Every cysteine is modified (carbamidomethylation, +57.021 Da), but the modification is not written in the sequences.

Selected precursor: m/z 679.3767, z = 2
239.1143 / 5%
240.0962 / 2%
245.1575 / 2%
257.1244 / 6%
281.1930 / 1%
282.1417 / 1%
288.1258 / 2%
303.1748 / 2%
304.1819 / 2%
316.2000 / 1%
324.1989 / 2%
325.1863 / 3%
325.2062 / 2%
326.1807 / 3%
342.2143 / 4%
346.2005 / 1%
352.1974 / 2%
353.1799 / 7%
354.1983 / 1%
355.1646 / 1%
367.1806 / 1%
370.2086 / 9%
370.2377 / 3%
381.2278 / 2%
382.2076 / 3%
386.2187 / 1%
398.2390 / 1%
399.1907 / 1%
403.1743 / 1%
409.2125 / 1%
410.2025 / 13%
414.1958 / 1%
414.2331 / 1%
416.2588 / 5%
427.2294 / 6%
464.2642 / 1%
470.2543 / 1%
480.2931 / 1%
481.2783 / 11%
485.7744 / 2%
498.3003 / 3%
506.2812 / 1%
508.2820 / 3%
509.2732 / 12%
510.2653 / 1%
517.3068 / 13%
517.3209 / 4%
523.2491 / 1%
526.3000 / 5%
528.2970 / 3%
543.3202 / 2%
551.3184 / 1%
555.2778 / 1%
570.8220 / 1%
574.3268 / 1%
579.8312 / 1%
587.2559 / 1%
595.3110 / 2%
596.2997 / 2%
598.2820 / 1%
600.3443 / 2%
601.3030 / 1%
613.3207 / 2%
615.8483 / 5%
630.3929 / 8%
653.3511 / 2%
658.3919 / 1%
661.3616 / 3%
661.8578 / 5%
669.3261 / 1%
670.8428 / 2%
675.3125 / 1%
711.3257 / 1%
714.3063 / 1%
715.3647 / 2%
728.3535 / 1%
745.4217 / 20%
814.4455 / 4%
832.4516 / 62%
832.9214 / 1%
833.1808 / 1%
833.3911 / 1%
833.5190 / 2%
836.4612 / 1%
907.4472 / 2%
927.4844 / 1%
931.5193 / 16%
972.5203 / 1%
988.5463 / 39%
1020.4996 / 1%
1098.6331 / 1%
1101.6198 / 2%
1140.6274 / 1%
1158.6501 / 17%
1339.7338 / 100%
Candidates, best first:
1. QAGLGVSDITLAGR (prob. 99%)
Monoisotopic mass: 1356.7361 Da | Precursor error: +2.0 ppm | Matched intensity: 57% | Protein match: SusC-like TonB-dependent receptor (Fjoh_2043, A5FI95) | Residues: 889-902 | Precursor neutral mass: 1356.739 Da | Order not fixed by the main ion series: Q1-A2, A12-R14
Peak assignments:
ion	m/z
b3-H2O	239.11
b3-NH3	240.10
b3	257.12
y3	303.17
a4	342.21
b4-H2O	352.20
b4-NH3	353.18
b4	370.21
b5-H2O	409.21
b5-NH3	410.20
y4	416.26
b5	427.23
y10-H2O^2	485.77
a6	498.30
b6-H2O	508.28
b6-NH3	509.27
y5	517.31
b6	526.30
y11^2	551.32
y12-H2O^2	570.82
y12^2	579.83
b7-H2O	595.31
b7-NH3	596.30
b7	613.32
y6	630.39
b8-NH3	711.33
b8	728.35
y7	745.42
y8-H2O	814.45
y8	832.45
y9	931.52
y10	988.55
y11	1101.62
y12-H2O	1140.63
y12	1158.65

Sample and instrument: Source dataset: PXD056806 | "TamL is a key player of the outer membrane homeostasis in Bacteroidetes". The sample originates from Flavobacterium johnsoniae. Sample details: medium: CYE medium. Protein cleavage by trypsin. Data acquired on timsTOF Pro.